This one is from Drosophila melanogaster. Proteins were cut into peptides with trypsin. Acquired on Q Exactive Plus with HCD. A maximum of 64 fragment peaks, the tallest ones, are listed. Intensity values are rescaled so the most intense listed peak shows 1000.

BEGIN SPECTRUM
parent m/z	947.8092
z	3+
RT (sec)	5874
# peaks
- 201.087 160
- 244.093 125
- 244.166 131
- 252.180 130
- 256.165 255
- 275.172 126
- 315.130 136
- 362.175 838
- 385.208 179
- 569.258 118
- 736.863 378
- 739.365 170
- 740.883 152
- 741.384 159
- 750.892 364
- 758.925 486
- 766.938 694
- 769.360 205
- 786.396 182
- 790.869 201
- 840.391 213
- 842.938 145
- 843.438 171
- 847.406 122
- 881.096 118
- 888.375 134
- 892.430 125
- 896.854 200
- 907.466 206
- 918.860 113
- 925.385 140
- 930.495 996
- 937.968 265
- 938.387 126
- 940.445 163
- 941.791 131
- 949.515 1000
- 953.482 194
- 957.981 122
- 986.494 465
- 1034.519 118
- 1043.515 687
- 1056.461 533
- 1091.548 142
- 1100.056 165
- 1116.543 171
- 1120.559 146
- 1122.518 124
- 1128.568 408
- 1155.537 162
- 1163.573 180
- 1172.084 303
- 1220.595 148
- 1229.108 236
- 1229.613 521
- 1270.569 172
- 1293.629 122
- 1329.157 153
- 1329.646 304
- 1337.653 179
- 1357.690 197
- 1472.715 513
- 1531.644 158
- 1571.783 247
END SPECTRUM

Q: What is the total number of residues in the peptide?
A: A total of 27 residues.

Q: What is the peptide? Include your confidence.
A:
1) ALAENSGINGTEIVN[+0.9840]QLYLAHNNEAGK | 90%
2) ALAENSGINGTEIVNQ[+0.9840]LYLAHNNEAGK | 5%
Localization is not certain.

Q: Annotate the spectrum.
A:
internal AE 201.087
internal EN 244.093
b3 256.165
y3 275.172
internal AEN 315.130
b4 385.208
b6-NH3 569.258
y13^2+ 736.863
b8-NH3 739.365
y7 769.360
y14^2+ 786.396
y8 840.391
y15^2+ 842.938
y15^2+ iso1 843.438
y16^2+ 907.466
y9 953.482
y17^2+ 957.981
y18^2+ 986.494
y19-H2O^2+ 1034.519
y19^2+ 1043.515
y20-NH3^2+ 1091.548
y20^2+ 1100.056
y10 1116.543
y21^2+ 1128.568
y22-NH3^2+ 1163.573
y22^2+ 1172.084
y23-NH3^2+ 1220.595
y23^2+ 1229.108
y23^2+ iso1 1229.613
y24^2+ 1293.629
y25^2+ 1329.157
y12 1357.690
y13 1472.715
y14 1571.783

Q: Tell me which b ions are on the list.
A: b3 and b4.

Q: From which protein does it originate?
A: T-complex protein 1 subunit theta (CCT8, Q7K3J0), residues 451 to 477.

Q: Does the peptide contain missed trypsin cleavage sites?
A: Missed cleavages: none.